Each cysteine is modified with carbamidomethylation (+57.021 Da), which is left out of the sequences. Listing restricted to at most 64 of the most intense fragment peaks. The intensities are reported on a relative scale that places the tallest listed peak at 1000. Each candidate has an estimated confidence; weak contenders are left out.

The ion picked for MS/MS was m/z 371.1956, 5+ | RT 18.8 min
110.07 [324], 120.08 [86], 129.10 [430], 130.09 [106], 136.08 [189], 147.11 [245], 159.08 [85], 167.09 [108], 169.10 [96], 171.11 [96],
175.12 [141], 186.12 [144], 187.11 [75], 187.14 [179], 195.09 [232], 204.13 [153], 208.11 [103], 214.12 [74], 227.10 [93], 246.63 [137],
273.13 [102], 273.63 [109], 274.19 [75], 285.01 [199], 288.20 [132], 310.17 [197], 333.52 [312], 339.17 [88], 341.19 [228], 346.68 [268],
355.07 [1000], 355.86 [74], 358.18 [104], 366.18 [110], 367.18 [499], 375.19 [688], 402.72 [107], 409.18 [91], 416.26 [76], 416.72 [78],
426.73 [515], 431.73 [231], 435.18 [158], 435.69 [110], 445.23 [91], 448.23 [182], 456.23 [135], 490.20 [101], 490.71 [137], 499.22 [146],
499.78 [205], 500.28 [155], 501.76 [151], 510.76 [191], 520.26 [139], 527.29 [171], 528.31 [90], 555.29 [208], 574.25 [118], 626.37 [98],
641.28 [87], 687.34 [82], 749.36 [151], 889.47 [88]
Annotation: y(1) +K (147.11) | y(2) +G (204.13) | y(3) +H (341.19) | y(4) +D (456.23) | y(5) +V (555.29) | y(6)^2+ +H (346.68) | y(7) +G (749.36) | y(7)^2+ (375.19) | y(8)^2+ +I (431.73) | y(10)^2+ +GT (510.76) | b(4) (520.26) | b(6)^2+ +VN (367.18) | b(7)^2+ +V (416.72) | b(8) +G (889.47) | b(8)^2+ (445.23) | y(1)-H2O (129.10) | y(1)-NH3 (130.09) | y(2)-H2O (186.12) | y(2)-NH3 (187.11) | y(7)-H2O^2+ (366.18) | y(10)-H2O^2+ (501.76) | b(6)-H2O^2+ (358.18) | internal-GHVD (409.18) | internal-PHVN (448.23) | Imm-H (110.07)
Call: (ac)-DKPHVNVGTIGHVDHGK
Match confidence: almost certain, 99%
Modifications: acetylation on the N-terminus | Intensity explained: 45% | Species: Homo sapiens | Measured neutral mass: 1850.942 Da

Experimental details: Source organism: Homo sapiens. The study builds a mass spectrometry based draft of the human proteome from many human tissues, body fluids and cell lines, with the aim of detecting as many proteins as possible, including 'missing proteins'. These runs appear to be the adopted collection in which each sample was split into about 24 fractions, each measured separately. Enzyme used for proteolysis: trypsin. Fragmentation used: HCD.